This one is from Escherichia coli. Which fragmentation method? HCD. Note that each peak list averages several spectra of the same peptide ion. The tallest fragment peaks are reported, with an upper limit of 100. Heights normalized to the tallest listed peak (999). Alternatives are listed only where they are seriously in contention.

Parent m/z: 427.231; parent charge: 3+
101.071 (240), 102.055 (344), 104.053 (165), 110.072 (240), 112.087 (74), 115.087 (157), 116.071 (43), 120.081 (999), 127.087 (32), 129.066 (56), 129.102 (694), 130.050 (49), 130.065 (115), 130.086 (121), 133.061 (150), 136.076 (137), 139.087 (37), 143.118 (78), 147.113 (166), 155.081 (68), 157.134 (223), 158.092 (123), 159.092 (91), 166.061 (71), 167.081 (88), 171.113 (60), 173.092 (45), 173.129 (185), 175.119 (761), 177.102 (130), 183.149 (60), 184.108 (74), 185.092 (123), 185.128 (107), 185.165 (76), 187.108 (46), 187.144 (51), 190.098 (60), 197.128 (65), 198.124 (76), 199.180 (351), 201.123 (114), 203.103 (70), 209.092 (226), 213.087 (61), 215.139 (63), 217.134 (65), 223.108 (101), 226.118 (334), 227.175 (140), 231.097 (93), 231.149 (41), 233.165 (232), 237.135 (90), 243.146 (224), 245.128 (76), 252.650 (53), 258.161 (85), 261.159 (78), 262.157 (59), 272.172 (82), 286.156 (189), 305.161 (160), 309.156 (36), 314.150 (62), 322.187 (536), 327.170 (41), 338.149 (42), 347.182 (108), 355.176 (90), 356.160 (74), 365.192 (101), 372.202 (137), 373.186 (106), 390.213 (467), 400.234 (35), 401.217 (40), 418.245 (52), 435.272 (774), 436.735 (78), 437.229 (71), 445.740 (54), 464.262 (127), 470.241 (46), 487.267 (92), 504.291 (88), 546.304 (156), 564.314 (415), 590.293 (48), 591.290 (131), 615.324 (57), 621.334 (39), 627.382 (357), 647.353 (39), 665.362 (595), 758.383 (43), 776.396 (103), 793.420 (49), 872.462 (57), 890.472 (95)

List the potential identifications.
NKFPQTELFR 99%

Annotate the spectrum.
* 101.071 = imm(Q)
* 102.055 = imm(E)
* 112.087 = imm(R-NH3)
* 120.081 = imm(F)
* 158.092 = y1-NH3+
* 175.119 = y1+
* 203.103 = int. TE-CO
* 213.087 = int. TE-H2O
* 217.134 = int. FP-CO
* 226.118 = b2-NH3+
* 231.097 = int. TE
* 233.165 = int. LF-CO
* 243.146 = b2+
* 245.128 = int. FP
* 261.159 = int. LF
* 305.161 = y2-NH3+
* 309.156 = int. PQT-H2O
* 322.187 = y2+
* 327.170 = int. PQT
* 372.202 = b3-H2O+
* 373.186 = b3-NH3+
* 390.213 = b3+
* 418.245 = y3-NH3+
* 435.272 = y3+
* 436.735 = y7-H2O++
* 437.229 = y7-NH3++
* 445.740 = y7++
* 470.241 = b4-NH3+
* 487.267 = b4+
* 546.304 = y4-H2O+
* 564.314 = y4+
* 615.324 = b5+
* 647.353 = y5-H2O+
* 665.362 = y5+
* 776.396 = y6-NH3+
* 793.420 = y6+
* 872.462 = y7-H2O+
* 890.472 = y7+

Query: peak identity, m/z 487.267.
m/z 487.267 is labelled b4+, which refers to the first 4 residues (NKFP), charge 1+.

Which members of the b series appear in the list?
b2, b3, b4 and b5.